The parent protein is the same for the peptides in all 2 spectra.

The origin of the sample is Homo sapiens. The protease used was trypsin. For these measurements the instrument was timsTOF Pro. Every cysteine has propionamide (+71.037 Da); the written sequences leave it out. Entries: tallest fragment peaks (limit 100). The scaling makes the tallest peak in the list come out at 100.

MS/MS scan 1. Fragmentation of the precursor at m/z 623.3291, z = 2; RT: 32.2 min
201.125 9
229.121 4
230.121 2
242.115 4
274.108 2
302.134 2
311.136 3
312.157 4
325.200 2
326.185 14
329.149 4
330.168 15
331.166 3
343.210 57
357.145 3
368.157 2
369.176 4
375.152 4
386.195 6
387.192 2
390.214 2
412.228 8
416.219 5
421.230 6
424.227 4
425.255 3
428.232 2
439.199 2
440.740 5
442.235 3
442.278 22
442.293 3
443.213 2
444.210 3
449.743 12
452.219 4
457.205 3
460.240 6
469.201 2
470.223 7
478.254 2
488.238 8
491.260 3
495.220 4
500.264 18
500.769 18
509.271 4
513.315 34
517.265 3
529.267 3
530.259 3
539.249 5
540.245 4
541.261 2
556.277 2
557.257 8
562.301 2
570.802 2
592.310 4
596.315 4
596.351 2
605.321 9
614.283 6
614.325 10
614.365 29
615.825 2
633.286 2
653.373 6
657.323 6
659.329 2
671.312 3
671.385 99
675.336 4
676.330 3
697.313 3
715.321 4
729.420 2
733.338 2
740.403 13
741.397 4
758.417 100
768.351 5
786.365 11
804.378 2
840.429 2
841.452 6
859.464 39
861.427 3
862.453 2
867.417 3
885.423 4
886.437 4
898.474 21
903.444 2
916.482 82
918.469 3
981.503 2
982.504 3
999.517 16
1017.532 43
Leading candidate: DLTGTSGTAVPAR [0.99]
Annotation:
| m/z | ion |
|---|---|
| 343.210 | y3 |
| 442.278 | y4 |
| 513.315 | y5 |
| 614.365 | y6 |
| 671.385 | y7 |
| 758.417 | y8 |
| 859.464 | y9 |
| 916.482 | y10 |
| 1017.532 | y11 |
| 509.271 | y11^2 |
| 229.121 | b2 |
| 330.168 | b3 |
| 387.192 | b4 |
| 488.238 | b5 |
| 733.338 | b8 |
| 804.378 | b9 |
| 903.444 | b10 |
| 325.200 | y3-18 |
| 326.185 | y3-17 |
| 425.255 | y4-17 |
| 596.351 | y6-18 |
| 653.373 | y7-18 |
| 740.403 | y8-18 |
| 741.397 | y8-17 |
| 841.452 | y9-18 |
| 421.230 | y9-18^2 |
| 898.474 | y10-18 |
| 449.743 | y10-18^2 |
| 999.517 | y11-18 |
| 500.264 | y11-18^2 |
| 312.157 | b3-18 |
| 369.176 | b4-18 |
| 470.223 | b5-18 |
| 557.257 | b6-18 |
| 614.283 | b7-18 |
| 715.321 | b8-18 |
| 786.365 | b9-18 |
| 201.125 | a2 |
| 460.240 | a5 |
| 614.325 | precursor-18^2 |
| 500.769 | y11-18^2 M+1 |

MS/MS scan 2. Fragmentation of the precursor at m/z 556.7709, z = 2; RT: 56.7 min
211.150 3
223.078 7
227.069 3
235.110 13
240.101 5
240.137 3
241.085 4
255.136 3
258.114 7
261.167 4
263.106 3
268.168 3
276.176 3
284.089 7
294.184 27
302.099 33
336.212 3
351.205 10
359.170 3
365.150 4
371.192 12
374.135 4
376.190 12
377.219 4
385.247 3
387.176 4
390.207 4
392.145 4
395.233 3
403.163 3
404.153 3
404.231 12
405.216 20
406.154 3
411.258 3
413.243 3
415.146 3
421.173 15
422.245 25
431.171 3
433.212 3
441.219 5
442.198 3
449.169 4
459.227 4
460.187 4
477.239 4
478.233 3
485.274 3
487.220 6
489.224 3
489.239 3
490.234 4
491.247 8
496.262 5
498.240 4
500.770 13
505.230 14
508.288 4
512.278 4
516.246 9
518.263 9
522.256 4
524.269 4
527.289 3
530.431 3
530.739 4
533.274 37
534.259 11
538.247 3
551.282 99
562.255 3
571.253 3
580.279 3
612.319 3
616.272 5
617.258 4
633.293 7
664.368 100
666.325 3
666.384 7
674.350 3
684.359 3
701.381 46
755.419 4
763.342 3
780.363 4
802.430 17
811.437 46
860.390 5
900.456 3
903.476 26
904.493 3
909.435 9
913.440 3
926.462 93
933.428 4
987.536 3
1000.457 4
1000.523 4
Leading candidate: GEDFIEQFK [0.99]
Annotation:
| m/z | ion |
|---|---|
| 294.184 | y2 |
| 422.245 | y3 |
| 551.282 | y4 |
| 664.368 | y5 |
| 811.437 | y6 |
| 926.462 | y7 |
| 302.099 | b3 |
| 449.169 | b4 |
| 562.255 | b5 |
| 404.231 | y3-18 |
| 405.216 | y3-17 |
| 533.274 | y4-18 |
| 534.259 | y4-17 |
| 909.435 | y7-17 |
| 284.089 | b3-18 |
| 421.173 | a4 |
| 371.192 | internal-IEQ |
| 374.135 | internal-EDF-18 |
| 376.190 | internal-DFI |
| 392.145 | internal-EDF |
| 505.230 | internal-EDFI |
| 518.263 | internal-FIEQ |

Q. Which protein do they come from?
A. Heat shock 70 kDa protein 12A (HSPA12A, O43301).

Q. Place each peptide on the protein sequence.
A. GEDFIEQFK (364-372), DLTGTSGTAVPAR (627-639).

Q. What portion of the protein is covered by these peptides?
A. 3%, that is 22 of 675 residues.